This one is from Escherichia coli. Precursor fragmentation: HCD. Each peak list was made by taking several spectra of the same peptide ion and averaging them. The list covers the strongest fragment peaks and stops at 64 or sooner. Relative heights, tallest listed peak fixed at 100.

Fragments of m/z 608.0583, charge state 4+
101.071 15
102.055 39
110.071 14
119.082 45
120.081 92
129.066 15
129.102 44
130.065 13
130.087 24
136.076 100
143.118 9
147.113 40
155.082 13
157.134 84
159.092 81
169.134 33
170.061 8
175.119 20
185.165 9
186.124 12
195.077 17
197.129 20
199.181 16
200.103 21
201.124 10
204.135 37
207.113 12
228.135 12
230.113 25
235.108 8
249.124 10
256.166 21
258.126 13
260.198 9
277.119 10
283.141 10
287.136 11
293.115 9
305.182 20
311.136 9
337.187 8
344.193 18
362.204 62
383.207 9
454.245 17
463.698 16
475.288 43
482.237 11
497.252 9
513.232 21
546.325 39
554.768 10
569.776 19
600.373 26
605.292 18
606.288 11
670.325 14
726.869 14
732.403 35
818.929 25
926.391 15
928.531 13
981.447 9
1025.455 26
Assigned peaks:
147.113,y1 +K
204.135,y2 +G
305.182,y3 +T
362.204,y4 +G
475.288,y5 +I
546.325,y6 +A
732.403,y7 +W
928.531,y9 +PV
230.113,b2 +TQ
287.136,b3 +G
926.391,b10
129.102,y1-H2O
130.087,y1-NH3
186.124,y2-H2O
344.193,y4-H2O
482.237,b6-H2O
129.066,int GA
169.134,int PV-CO
197.129,int PV
200.103,int GAA
207.113,int AY-CO
228.135,int GAV
235.108,int AY
258.126,int WA
293.115,int YE
383.207,int PVW
454.245,int PVWA
101.071,Q immonium
102.055,E immonium
120.081,F immonium
136.076,Y immonium
159.092,W immonium
Peptide call: TQGAAAFEGAVIAYEPVWAIGTGK, carrying a sodium ion in place of a proton (+21.982 Da) at an undetermined site
Probability: 99%
From protein: Triosephosphate isomerase (tpiA, P0A858)
Location: 153-176